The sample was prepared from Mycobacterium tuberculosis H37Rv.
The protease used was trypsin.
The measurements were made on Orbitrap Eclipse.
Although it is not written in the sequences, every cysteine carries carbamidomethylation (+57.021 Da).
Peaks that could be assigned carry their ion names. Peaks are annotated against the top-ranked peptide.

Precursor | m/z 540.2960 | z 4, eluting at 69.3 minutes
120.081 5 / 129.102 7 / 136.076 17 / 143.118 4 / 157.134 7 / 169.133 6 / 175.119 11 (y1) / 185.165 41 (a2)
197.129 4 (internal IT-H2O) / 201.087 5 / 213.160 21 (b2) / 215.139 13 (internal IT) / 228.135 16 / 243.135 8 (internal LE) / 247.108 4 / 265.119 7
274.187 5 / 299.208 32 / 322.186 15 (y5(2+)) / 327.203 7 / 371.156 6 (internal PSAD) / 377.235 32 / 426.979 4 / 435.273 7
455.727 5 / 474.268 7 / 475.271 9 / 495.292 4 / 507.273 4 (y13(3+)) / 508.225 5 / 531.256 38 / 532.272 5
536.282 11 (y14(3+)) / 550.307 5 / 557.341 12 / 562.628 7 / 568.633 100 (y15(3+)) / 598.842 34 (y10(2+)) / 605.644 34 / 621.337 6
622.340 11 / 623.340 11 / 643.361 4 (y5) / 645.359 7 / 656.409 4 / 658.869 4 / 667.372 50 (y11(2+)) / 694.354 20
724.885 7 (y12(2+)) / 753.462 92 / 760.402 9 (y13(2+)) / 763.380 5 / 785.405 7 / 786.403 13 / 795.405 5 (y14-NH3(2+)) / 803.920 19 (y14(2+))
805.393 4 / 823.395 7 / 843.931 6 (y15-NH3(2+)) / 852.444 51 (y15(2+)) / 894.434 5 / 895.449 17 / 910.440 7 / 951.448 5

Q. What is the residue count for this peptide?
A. 19 residues.

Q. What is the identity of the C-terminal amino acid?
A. Arginine (R)

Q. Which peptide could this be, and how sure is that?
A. {"IVLEPSADHPITIEPTNRR": "99%"}
Probable second peptide in the scan: LGGVPVITPAR, charge 2, m/z 540.33; its peaks: b3 228.14, b4 327.20, y5 557.34, y6 656.41, y7 753.46